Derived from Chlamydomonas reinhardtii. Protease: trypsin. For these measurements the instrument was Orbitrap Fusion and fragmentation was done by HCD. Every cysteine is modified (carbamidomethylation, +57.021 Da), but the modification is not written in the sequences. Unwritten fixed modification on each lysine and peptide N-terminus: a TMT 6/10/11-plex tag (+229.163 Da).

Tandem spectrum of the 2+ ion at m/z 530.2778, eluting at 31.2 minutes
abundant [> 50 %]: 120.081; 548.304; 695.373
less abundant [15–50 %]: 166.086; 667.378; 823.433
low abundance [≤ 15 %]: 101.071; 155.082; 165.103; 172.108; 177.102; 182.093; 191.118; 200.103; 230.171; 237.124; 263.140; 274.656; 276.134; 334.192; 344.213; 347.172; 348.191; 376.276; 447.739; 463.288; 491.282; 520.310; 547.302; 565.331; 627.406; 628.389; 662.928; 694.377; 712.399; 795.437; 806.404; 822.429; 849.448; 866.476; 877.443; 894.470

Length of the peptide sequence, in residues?
Residue count: 7.

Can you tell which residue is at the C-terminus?
Phenylalanine, written F.

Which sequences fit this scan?
1. NFGFQAF, 99%

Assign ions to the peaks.
101.071 Q immonium | 120.081 F immonium | 166.086 y1 | 172.108 QA-CO internal | 200.103 QA internal | 230.171 tag ion | 237.124 y2 | 276.134 FQ internal | 344.213 b1 | 347.172 y3-H2O | 463.288 a2 | 491.282 b2 | 520.310 a3 | 548.304 b3 | 667.378 a4 | 695.373 b4 | 795.437 a5 | 806.404 b5-NH3 | 823.433 b5 | 866.476 a6 | 877.443 b6-NH3 | 894.470 b6

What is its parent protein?
1,3-beta-glucan synthase (CHLRE_13g574900v5, A0A2K3CZX6), residues 276 to 282.

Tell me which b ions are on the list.
b1, b2, b3, b4, b5 and b6.

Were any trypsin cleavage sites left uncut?
No.

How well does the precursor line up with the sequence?
With a calculated m/z of 530.2767, the error comes to +2.1 ppm.